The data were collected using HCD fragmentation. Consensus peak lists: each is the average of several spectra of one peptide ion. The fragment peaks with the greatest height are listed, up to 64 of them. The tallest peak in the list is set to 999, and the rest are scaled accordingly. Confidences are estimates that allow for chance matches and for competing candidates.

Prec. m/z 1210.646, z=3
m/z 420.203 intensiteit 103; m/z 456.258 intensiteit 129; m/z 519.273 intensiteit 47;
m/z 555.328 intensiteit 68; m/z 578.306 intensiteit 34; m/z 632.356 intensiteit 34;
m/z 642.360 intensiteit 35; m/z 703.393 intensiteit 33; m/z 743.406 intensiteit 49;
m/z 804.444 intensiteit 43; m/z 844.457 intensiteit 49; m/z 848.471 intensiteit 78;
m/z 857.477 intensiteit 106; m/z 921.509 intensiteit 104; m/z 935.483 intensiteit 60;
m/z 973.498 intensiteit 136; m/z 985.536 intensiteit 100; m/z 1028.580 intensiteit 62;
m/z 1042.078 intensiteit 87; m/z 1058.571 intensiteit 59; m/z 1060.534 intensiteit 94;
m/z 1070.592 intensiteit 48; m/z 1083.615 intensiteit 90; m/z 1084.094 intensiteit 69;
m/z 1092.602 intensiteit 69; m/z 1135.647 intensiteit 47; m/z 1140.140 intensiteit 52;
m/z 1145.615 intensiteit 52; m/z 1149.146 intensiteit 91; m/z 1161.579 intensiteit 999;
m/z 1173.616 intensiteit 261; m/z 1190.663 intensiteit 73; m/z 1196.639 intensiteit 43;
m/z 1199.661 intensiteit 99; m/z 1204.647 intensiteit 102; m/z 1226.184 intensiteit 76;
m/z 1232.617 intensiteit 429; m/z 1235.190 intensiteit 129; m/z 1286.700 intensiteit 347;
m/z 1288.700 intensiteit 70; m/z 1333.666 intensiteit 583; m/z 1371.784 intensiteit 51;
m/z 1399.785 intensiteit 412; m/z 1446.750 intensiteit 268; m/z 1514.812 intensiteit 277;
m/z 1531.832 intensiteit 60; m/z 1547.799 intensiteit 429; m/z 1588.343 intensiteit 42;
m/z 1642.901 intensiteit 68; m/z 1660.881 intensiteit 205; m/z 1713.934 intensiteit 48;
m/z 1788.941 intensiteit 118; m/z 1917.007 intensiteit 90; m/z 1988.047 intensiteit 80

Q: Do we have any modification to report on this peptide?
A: No, none to report.

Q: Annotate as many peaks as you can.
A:
y(4) 420.203
b(4) 456.258
y(5) 519.273
b(5) 555.328
b(11)-H2O^2+ 578.306
y(6) 632.356
b(6) 642.360
y(7) 703.393
b(7) 743.406
y(8) 804.444
b(8) 844.457
b(16)-H2O^2+ 848.471
b(16)^2+ 857.477
b(17)^2+ 921.509
y(9) 935.483
b(9) 973.498
b(18)^2+ 985.536
b(19)^2+ 1042.078
y(20)^2+ 1058.571
b(10) 1060.534
b(20)-NH3^2+ 1084.094
b(20)^2+ 1092.602
b(21)-H2O^2+ 1140.140
a(11) 1145.615
b(21)^2+ 1149.146
y(11) 1161.579
b(11) 1173.616
b(22)-H2O^2+ 1190.663
b(22)^2+ 1199.661
precursor-H2O^3+ 1204.647
b(23)-H2O^2+ 1226.184
y(12) 1232.617
b(23)^2+ 1235.190
b(12) 1286.700
y(13) 1333.666
a(13) 1371.784
b(13) 1399.785
y(14) 1446.750
b(14) 1514.812
y(15) 1547.799
b(15) 1642.901
y(16) 1660.881
b(16) 1713.934
y(17) 1788.941
y(18) 1917.007
y(19) 1988.047

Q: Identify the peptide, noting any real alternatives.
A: ARLDVSTTESLLIDKAQQLTLTAPEMTALVGGMR
Probability correct: 0.99
Other possibilities: none found

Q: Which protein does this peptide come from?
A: Catalase-peroxidase (katG, P13029), residues 584 to 617.